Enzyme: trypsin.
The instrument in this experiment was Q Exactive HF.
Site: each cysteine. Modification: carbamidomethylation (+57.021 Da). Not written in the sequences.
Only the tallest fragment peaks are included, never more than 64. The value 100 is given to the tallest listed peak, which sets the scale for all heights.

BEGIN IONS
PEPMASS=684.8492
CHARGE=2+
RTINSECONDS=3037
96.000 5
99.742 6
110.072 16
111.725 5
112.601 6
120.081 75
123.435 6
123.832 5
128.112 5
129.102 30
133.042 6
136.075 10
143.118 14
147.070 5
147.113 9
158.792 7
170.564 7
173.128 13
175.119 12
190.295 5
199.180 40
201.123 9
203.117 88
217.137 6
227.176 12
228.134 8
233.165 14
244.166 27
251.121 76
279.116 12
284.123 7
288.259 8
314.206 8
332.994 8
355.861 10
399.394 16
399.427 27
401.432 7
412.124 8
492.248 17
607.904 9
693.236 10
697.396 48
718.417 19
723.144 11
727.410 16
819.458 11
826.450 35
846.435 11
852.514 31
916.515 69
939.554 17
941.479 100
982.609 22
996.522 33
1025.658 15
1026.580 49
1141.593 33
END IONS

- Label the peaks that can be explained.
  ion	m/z
y1	147.113
y2	244.166
y4	492.248
y6	718.417
y7	819.458
y8	916.515
b2	279.116
y1-H2O	129.102
y8-CH4SO	852.514
y9-CH4SO	939.554
y10-CH4SO	1026.580
a2	251.121
imm(F)	120.081

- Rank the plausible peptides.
  FMSSPTLLTM[Oxidation]PK
Estimated confidence: confident
Also possible: none found